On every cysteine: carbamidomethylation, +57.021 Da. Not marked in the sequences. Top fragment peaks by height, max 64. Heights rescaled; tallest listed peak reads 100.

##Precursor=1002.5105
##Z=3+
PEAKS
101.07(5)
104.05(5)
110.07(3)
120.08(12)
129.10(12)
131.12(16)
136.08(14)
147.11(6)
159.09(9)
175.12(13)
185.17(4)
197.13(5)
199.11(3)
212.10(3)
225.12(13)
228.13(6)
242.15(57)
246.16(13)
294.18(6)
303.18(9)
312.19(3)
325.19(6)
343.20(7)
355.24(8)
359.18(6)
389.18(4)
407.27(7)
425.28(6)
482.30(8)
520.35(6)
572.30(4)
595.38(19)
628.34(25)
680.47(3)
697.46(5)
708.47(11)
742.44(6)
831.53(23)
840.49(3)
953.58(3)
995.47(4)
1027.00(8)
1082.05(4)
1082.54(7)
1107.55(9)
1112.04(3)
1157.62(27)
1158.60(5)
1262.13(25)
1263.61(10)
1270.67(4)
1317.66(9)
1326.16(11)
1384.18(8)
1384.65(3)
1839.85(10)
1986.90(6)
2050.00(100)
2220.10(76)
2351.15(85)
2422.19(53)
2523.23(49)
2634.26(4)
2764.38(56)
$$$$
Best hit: LQLQTAMGLPLGFRQEDISMSGASVEAR
Probability: 90%
Formula: C128H213N37O42S2 | Monoisotopic mass: 3004.5110 Da | Mass error: -0.5 ppm | Explained intensity: 65% | Backbone bonds with an ion: 12 of 27 | Protein's organism: Trypanosoma brucei | Neutral mass: 3004.510 Da
Peak labels: y1 (175.12), y2 (246.16), y11 (1107.55), y17 (1839.85), y19 (2050.00), y20++ (1082.05), y21 (2220.10), y22 (2351.15), y23 (2422.19), y24 (2523.23), y24++ (1262.13), y25++ (1326.16), y26 (2764.38), b2 (242.15), b3 (355.24), y25-NH3 (2634.26), b2-NH3 (225.12), internal-LQT-H2O (325.19), internal-LQT (343.20), Imm-Q (101.07), Imm-M (104.05), Imm-F (120.08)

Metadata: Sample source (organism): Trypanosoma brucei. Conditions of this sample: material: cells; time: bloodstream form. Protein cleavage by trypsin. The mass spectrometer used for acquisition was Q Exactive. Fragment peaks have been charge-reduced to 1+ wherever their charge could be determined.